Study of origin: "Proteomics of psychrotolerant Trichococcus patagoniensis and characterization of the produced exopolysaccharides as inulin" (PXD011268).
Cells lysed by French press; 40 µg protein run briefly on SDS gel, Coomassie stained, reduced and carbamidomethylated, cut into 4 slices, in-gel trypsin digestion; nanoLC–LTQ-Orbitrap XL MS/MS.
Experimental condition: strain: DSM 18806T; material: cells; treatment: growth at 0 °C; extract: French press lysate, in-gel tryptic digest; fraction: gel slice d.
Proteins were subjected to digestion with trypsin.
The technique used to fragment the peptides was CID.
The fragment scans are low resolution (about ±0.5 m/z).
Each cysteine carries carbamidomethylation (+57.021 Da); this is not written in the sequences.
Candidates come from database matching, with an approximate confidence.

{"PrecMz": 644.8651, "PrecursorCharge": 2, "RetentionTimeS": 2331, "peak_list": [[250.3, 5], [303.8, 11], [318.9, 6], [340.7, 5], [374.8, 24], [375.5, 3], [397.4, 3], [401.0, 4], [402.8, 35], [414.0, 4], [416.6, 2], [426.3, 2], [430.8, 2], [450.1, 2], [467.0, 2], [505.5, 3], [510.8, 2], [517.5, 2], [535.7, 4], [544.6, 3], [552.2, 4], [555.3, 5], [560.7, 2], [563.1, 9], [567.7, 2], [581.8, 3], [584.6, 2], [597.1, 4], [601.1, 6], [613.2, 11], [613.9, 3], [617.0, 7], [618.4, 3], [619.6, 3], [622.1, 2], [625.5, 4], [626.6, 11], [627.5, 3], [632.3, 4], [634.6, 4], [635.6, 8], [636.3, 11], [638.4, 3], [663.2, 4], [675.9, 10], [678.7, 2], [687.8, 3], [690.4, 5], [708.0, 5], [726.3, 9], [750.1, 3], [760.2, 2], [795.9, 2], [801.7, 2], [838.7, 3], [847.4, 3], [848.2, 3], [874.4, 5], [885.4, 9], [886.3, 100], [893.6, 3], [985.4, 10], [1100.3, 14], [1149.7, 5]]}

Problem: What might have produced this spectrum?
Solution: TSDVPIIMLTAK
Probability correct: 0.95
Next best: -

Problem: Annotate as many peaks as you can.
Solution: 303.8 (b3), 318.9 (y3), 374.8 (a4), 402.8 (b4), 414.0 (y4-18), 563.1 (y5), 613.2 (b6), 675.9 (y6), 726.3 (b7), 886.3 (y8), 985.4 (y9), 1100.3 (y10)

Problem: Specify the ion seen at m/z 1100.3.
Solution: m/z 1100.3: y10, the last 10 residues (DVPIIMLTAK), charge 1+.

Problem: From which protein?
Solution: Transcriptional regulatory protein WalR (C8U37_11756, A0A2T5IF72), residues 70 to 81.

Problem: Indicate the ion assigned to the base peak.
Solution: It is y8 at m/z 886.3: the last 8 residues (PIIMLTAK), charge 1+.

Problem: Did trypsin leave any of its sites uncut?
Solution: The peptide contains none.